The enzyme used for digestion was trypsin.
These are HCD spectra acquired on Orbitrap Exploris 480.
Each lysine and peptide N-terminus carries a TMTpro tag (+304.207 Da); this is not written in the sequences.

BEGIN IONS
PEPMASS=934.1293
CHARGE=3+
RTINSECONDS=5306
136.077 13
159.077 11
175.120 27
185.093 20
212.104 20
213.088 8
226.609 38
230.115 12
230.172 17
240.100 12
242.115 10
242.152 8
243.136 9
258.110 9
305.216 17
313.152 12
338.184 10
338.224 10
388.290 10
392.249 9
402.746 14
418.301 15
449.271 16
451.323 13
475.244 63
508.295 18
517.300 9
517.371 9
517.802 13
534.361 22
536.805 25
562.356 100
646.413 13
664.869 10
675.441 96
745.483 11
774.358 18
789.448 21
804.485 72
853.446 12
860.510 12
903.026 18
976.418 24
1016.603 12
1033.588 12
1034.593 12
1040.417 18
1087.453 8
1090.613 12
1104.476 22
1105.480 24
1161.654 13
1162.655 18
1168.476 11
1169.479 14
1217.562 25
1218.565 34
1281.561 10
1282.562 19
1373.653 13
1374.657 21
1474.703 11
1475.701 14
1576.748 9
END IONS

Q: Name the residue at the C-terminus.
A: R (arginine).

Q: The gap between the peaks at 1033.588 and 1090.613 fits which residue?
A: That is a gap of 57.025, so it matches glycine (G) (residue mass 57.021).

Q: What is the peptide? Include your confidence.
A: {"SGILEQTGATTGVLQSDTM[Oxidation]DHYR": "90%"}

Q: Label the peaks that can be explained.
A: 136.077 imm Y, 159.077 internal-TG, 175.120 y1, 212.104 internal-QT-H2O, 230.115 internal-QT, 240.100 internal-EQ-H2O, 242.152 internal-LQ, 243.136 internal-LE, 258.110 internal-EQ, 305.216 cleaved tag, 338.184 y2, 392.249 b1, 449.271 b2, 475.244 y3, 534.361 a3, 562.356 b3, 675.441 b4, 774.358 y6-CH4SO, 804.485 b5, 976.418 y8-CH4SO, 1033.588 b7, 1034.593 b7+i, 1040.417 y8, 1090.613 b8, 1104.476 y9-CH4SO, 1105.480 y9-CH4SO+i, 1161.654 b9, 1162.655 b9+i, 1168.476 y9, 1169.479 y9+i, 1217.562 y10-CH4SO, 1218.565 y10-CH4SO+i, 1281.561 y10, 1373.653 y12-CH4SO, 1374.657 y12-CH4SO+i, 1474.703 y13-CH4SO, 1475.701 y13-CH4SO+i

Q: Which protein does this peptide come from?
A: Acidic fibroblast growth factor intracellular-binding protein (Fibp, Q9JI19), residues 39 to 61.

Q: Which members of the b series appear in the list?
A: b1, b2, b3, b4, b5, b7, b8 and b9.